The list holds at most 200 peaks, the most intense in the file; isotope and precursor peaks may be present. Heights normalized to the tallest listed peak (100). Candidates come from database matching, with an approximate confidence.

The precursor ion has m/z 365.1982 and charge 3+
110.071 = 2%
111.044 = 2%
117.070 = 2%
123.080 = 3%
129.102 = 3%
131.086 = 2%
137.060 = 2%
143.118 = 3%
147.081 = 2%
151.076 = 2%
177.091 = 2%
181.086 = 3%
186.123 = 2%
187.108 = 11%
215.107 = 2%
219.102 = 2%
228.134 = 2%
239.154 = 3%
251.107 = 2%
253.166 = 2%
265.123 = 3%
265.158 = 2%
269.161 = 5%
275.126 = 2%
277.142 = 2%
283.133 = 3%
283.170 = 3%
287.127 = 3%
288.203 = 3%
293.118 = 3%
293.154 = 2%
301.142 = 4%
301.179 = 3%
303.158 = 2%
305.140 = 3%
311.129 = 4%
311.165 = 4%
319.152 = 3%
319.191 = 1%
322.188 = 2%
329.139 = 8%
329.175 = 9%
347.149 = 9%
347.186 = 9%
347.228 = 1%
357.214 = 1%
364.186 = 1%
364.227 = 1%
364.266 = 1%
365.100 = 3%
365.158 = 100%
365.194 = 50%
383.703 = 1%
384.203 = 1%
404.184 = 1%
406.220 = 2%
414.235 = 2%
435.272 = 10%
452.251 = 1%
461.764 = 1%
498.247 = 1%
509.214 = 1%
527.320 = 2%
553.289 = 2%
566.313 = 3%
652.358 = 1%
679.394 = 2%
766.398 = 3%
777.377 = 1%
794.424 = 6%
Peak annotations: y2 +HL = 269.161; y3 +H = 406.220; y4 +F = 553.289; y5 +V = 652.358; y6 +N = 766.398; y6^2 = 383.703; a2 = 187.108; H immonium = 110.071
Call: DVINVFHHL
Est. probability: 99%
Next best: none
PTMs: none; Elemental formula: C51H76N14O13; Theoretical neutral mass: 1092.5716 Da; Bonds covered: 5 of 8; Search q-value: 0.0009; Source protein: Cyclin-L1 (CCNL1, Q9UK58); Taxon: Homo sapiens; Neutral mass: 1092.573 Da

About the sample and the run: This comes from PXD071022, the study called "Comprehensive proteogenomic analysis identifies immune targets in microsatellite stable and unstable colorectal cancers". This one is from Homo sapiens. Recorded for this sample: material: primary tumor tissue (large intestine); clinical group: colorectal adenocarcinoma; extract: HLA class I peptides (W6/32 immunoprecipitation). Digestion: none; peptides measured without protease treatment. Mass spectrometer used: Orbitrap Ascend.